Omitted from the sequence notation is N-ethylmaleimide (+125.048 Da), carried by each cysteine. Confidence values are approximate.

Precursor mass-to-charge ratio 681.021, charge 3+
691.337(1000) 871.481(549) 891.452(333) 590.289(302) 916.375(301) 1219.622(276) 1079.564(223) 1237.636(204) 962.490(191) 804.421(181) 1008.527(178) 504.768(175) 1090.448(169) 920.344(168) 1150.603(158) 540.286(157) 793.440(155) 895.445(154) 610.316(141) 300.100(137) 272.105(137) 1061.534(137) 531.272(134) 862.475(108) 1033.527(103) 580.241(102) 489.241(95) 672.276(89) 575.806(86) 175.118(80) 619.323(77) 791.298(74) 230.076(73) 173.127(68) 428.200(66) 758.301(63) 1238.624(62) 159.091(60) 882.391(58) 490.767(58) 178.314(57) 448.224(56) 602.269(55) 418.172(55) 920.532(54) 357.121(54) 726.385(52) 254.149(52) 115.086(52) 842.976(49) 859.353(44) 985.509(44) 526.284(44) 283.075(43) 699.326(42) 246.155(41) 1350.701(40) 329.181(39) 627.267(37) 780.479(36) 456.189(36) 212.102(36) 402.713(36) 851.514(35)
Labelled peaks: {"y1": 175.118, "y2": 246.155, "y4": 489.241, "y5": 590.289, "y6": 691.337, "y7": 804.421, "y7²⁺": 402.713, "y8": 891.452, "y9": 962.490, "y10": 1033.527, "y15²⁺": 793.440, "y16²⁺": 842.976, "y17²⁺": 871.481, "y18²⁺": 985.509, "b2": 300.100, "b3": 357.121, "b4": 456.189, "b6": 699.326, "b8": 895.445, "b8²⁺": 448.224, "b9": 1008.527, "b9²⁺": 504.768, "b10": 1079.564, "b10²⁺": 540.286, "b11": 1150.603, "b11²⁺": 575.806, "b12": 1237.636, "b12²⁺": 619.323, "b14²⁺": 726.385, "y17-H2O²⁺": 862.475, "b12-H2O": 1219.622, "b12-H2O²⁺": 610.316, "a2": 272.105}
Match: ACGVSRPVIAASITTNEAR [99%]
Theoretical neutral mass: 2040.0422 Da; Explained intensity: 70%; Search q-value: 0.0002; Stretches of unproven order: S5-R6, P7-V8, N16-E17

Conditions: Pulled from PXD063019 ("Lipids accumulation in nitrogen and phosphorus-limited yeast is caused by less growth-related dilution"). Species listed for the study: Yarrowia lipolytica and Rhodotorula toruloides. Sample details: strain: IFO0880; material: cells; method: label-free data-dependent acquisition, Orbitrap Fusion Lumos. Enzyme: trypsin. Fragmentation used: HCD.